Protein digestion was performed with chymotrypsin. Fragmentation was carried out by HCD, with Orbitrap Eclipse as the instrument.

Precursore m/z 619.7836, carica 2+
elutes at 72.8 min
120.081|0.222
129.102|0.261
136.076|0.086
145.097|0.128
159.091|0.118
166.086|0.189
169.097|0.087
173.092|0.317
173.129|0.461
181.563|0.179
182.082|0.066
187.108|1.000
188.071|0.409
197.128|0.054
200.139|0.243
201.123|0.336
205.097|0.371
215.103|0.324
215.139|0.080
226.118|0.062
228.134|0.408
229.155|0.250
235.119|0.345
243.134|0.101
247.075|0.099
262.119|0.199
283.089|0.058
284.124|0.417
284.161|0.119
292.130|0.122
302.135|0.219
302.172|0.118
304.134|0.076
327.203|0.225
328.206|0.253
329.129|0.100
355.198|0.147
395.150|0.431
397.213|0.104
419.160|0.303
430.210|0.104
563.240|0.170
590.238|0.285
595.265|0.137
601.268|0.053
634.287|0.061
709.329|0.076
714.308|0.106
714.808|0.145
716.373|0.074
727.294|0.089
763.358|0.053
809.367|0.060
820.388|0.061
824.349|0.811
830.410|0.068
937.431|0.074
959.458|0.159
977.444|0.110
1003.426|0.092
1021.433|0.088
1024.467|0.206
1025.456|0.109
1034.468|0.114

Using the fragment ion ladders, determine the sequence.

Precursor m/z 619.7836, charge 2+, neutral mass 1237.553 Da.

The y ladder begins at 19.018 (water plus a proton) and is read from the C-terminus:
y1 205.097: +186.079 = W
y2 262.119: +57.022 = G
y4 430.210: +168.091 = perhaps A + P (order unknown)
y5 590.238: +160.028 = C(+57.02)
y6 727.294: +137.056 = H
y7 824.349: +97.055 = P
y8 937.431: +113.082 = L/I
y9 1024.467: +87.036 = S
Going from the last y ion to the whole peptide (MH+): 214.09 = perhaps D + V (order unknown)

Start at 1.007 (a proton) and follow the b series from the N-terminus:
b2 215.103: +214.096 = perhaps D + V (order unknown)
b3 302.135: +87.032 = S
b ion 809.367: +507.232 = an unread stretch
b ion 977.444: +168.077 = perhaps A + P (order unknown)
b ion 1034.468: +57.024 = G
Beyond the last b ion, up to the whole peptide (MH+, less water): 186.08 = W

Sequence with mass gaps: <gap 214.096>SLPHC(cam)<gap 168.077>GW. I and L are not distinguished.

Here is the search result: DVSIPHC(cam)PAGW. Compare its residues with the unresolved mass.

214.096: DV, 214.095 by calculation
168.077: PA, 168.090 by calculation
Peptide mass: 1237.555 Da (calculated).

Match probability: 99%
Explained peaks: 187.108 = a2, 824.349 = y7, 395.150 = PHC(cam) internal, 284.124 = b3-H2O, 205.097 = y1, 215.103 = b2, 590.238 = y5, 302.135 = b3, 1024.467 = y9, 262.119 = y2, 563.240 = PHC(cam)PA internal, 159.091 = immonium W, 1034.468 = b10, 977.444 = b9, 430.210 = y4, 397.213 = b4-H2O, 329.129 = C(cam)PA internal, 727.294 = y6, 937.431 = y8, 226.118 = PAG internal, 809.367 = b7